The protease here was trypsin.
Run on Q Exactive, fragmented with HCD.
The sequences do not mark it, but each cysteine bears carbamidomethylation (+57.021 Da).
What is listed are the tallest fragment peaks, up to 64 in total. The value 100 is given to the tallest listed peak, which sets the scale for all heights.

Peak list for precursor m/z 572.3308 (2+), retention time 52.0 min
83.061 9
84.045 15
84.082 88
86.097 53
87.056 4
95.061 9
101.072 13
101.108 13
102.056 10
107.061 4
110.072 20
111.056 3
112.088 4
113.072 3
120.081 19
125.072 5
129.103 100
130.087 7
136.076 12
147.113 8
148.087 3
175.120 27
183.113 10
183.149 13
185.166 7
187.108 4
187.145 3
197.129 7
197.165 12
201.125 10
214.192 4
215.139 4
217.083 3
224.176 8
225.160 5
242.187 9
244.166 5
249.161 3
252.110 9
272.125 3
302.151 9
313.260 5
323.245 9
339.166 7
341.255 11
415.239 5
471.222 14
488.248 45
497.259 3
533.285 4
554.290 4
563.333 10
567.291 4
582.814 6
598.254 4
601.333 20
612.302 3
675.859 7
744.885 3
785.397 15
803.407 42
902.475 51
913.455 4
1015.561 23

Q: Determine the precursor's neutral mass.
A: 1142.647 Da, obtained as 2 × (m/z − 1.00728).

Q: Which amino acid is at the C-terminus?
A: Arginine (R).

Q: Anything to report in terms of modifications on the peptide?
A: Yes, modified as follows: oxidation on W4.

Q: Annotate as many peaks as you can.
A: y1 at 175.120 | y4 at 488.248 | y5 at 601.333 | y6 at 803.407 | y7 at 902.475 | y8 at 1015.561 | b2 at 242.187 | b3 at 341.255 | y4-NH3 at 471.222 | y6-H2O at 785.397 | b2-H2O at 224.176 | b2-NH3 at 225.160 | b3-H2O at 323.245 | a1 at 101.108 | a2 at 214.192 | a3 at 313.260 | internal SE at 217.083 | internal VW[Oxidation] at 302.151 | internal LVW[Oxidation] at 415.239 | E-H2O immonium at 84.045 | K-NH3 immonium at 84.082 | L/I immonium at 86.097 | E immonium at 102.056 | R-NH3 immonium at 112.088

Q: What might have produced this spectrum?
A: KLVW[Oxidation]IPSER
Confidence: 0.90

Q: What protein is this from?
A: Myosin-10 (MYH10, P35580, Homo sapiens), residues 34 to 42; the same sequence is also encoded elsewhere (other genes: 1).

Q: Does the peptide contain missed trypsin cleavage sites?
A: 1 altogether: after K1.

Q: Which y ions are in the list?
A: y1, y4, y5, y6, y7 and y8.